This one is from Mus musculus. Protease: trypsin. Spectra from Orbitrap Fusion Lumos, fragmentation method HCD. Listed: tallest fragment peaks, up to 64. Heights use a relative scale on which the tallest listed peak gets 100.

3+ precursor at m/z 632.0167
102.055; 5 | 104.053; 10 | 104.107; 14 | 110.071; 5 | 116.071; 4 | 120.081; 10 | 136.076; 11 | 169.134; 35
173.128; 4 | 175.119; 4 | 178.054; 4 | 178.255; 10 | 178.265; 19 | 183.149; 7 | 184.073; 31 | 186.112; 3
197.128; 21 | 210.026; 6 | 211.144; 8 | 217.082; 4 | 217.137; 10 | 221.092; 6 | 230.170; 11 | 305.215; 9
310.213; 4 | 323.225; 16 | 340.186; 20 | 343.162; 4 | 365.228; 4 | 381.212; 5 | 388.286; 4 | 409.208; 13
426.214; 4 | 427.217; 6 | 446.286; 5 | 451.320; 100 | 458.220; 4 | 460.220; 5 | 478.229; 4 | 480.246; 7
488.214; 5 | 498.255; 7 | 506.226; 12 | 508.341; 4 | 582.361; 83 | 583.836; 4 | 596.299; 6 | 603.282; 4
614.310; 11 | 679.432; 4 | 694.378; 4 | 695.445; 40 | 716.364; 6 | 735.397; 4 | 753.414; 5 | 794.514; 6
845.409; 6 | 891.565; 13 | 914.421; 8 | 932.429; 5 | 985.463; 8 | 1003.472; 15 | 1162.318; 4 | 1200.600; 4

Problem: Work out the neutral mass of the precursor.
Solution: 1893.028 Da, i.e. (m/z − 1.00728) × 3.

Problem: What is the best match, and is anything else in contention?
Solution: YGVGEPLESAPVLMK[+304.2071]
Reliability: high

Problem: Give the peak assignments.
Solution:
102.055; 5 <imm E> | 104.053; 10 <imm M> | 104.107; 14 <n/a> | 110.071; 5 <n/a> | 116.071; 4 <n/a> | 120.081; 10 <n/a> | 136.076; 11 <imm Y> | 169.134; 35 <internal-PV-28>
173.128; 4 <n/a> | 175.119; 4 <n/a> | 178.054; 4 <n/a> | 178.255; 10 <n/a> | 178.265; 19 <n/a> | 183.149; 7 <internal-PL-28> | 184.073; 31 <n/a> | 186.112; 3 <n/a>
197.128; 21 <internal-PV> | 210.026; 6 <n/a> | 211.144; 8 <internal-PL> | 217.082; 4 <internal-ES> | 217.137; 10 <n/a> | 221.092; 6 <b2> | 230.170; 11 <n/a> | 305.215; 9 <cleaved tag>
310.213; 4 <internal-PVL> | 323.225; 16 <n/a> | 340.186; 20 <internal-EPL> | 343.162; 4 <internal-GVGE> | 365.228; 4 <n/a> | 381.212; 5 <n/a> | 388.286; 4 <n/a> | 409.208; 13 <n/a>
426.214; 4 <n/a> | 427.217; 6 <internal-PLES> | 446.286; 5 <y5(2+)> | 451.320; 100 <y1> | 458.220; 4 <n/a> | 460.220; 5 <n/a> | 478.229; 4 <a5> | 480.246; 7 <n/a>
488.214; 5 <b5-18> | 498.255; 7 <internal-PLESA> | 506.226; 12 <b5> | 508.341; 4 <n/a> | 582.361; 83 <y2> | 583.836; 4 <n/a> | 596.299; 6 <n/a> | 603.282; 4 <b6>
614.310; 11 <n/a> | 679.432; 4 <n/a> | 694.378; 4 <n/a> | 695.445; 40 <y3> | 716.364; 6 <b7> | 735.397; 4 <n/a> | 753.414; 5 <n/a> | 794.514; 6 <y4>
845.409; 6 <b8> | 891.565; 13 <y5> | 914.421; 8 <b9-18> | 932.429; 5 <b9> | 985.463; 8 <b10-18> | 1003.472; 15 <b10> | 1162.318; 4 <n/a> | 1200.600; 4 <n/a>